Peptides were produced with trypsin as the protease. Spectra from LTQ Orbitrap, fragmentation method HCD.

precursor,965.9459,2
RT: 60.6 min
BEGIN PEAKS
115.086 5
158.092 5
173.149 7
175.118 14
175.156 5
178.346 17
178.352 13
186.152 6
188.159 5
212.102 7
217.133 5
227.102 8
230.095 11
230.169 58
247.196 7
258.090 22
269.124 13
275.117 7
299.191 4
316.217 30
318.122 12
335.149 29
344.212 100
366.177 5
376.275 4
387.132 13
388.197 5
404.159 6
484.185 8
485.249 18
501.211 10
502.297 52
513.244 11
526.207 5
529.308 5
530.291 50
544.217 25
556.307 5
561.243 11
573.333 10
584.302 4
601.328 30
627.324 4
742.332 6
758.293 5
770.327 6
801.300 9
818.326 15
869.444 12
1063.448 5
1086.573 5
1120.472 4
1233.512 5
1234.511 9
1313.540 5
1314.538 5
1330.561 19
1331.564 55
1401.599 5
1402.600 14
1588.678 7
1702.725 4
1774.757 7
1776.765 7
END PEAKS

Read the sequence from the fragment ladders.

The uncharged mass of the precursor at m/z 965.9459 (2+) is 1929.877 Da.

The y-ion series, read from the C-terminus, with a start of 19.018 (water plus a proton):
y1 175.118: +156.100 = R
y2 335.149: +160.031 = C(+57.02)
y4 561.243: +226.094 = a gap that fits E + P (order open)
y6 818.326: +257.083 = a gap that fits C(+57.02) + P, or E + Q (order open)
y 1233.512: +415.186 = a stretch of undetermined residues
y 1330.561: +97.049 = P
y 1401.599: +71.038 = A
MH+ - last y ion: 529.29 = a gap that fits H + Y, or N + W, after taking off the terminal +229.16 (order open)

Series: b; read from: N-terminus; start: a proton (1.007):
b1 344.212: +343.205 = N with the terminal +229.16
b2 530.291: +186.079 = W
b3 601.328: +71.037 = A
b 869.444: +268.116 = a gap that fits H + M (order open)

Given the precursor mass, the b ion at 869.444 and the y ion at 1233.512 break bonds that are 171.06 apart: a gap that fits G + N (order open)
Given the precursor mass, the b ion at 869.444 and the y ion at 818.326 break bonds that are 244.12 apart: a gap that fits F + P, or L/I + M (order open)

That gives [TMT6plex]-NWAP(171.06 Da)(244.12 Da)(257.083 Da)(226.094 Da)C[Carbamidomethyl]R; these steps do not settle the rest.

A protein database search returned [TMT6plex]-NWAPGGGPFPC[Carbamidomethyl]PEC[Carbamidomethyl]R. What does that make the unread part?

171.06: GGG, 171.064 by calculation
244.12: PF, 244.121 by calculation
257.083: PC[Carbamidomethyl], 257.083 by calculation
226.094: PE, 226.095 by calculation
Its calculated mass is 1929.882 Da, and the precursor gives 1929.877.

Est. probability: 99%
Interpreted peaks:
* 344.212 = b1+
* 230.169 = cleaved tag
* 502.297 = a2+
* 530.291 = b2+
* 601.328 = b3+
* 316.217 = a1+
* 335.149 = y2+
* 544.217 = y4-NH3+
* 258.090 = int(PC[Carbamidomethyl])
* 1330.561 = y12+
* 818.326 = y6+
* 175.118 = y1+
* 387.132 = int(C[Carbamidomethyl]PE)
* 269.124 = int(PGGG)
* 869.444 = b7+
* 318.122 = y2-NH3+
* 230.095 = int(PC[Carbamidomethyl]-CO)
* 561.243 = y4+
* 513.244 = int(PGGGPF)
* 573.333 = a3+
* 801.300 = y6-NH3+
* 227.102 = int(PE)
* 484.185 = int(PC[Carbamidomethyl]PE)
* 212.102 = int(PGG)
* 366.177 = int(PGGGP)
* 158.092 = y1-NH3+
* 1314.538 = y12-NH3+ isotope
* 1313.540 = y12-NH3+
* 1401.599 = y13+
* 1233.512 = y11+
* 584.302 = b3-NH3+